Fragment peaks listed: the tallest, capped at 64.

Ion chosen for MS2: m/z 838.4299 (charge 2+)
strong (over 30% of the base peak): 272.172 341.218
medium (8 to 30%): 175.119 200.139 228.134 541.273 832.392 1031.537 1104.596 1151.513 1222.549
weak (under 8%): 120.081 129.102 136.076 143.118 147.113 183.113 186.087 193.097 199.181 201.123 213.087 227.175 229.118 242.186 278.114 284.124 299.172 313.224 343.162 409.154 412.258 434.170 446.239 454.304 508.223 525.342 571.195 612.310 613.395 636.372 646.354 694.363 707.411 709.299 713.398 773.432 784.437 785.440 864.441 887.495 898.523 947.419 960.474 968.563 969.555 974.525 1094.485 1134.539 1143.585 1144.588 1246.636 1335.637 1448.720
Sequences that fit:
  NILLAGFDGYAPGDPR	firm
Modified residues: none | Calculated mass: 1674.8366 Da
Fragment assignments: 120.081 imm(F); 136.076 imm(Y); 175.119 y(1); 199.181 int. IL-CO; 200.139 a(2); 213.087 int. DP; 227.175 int. IL; 228.134 b(2); 272.172 y(2); 313.224 a(3); 341.218 b(3); 454.304 b(4); 525.342 b(5); 541.273 y(5); 612.310 y(6); 832.392 y(8); 947.419 y(9); 1094.485 y(10); 1151.513 y(11); 1222.549 y(12); 1335.637 y(13); 1448.720 y(14)

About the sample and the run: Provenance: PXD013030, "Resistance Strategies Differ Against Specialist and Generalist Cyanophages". Sample details: organism: Synechococcus; treatment: cyanophage infection. Digest: trypsin. Tandem mass spectra were obtained on Q Exactive by means of HCD fragmentation.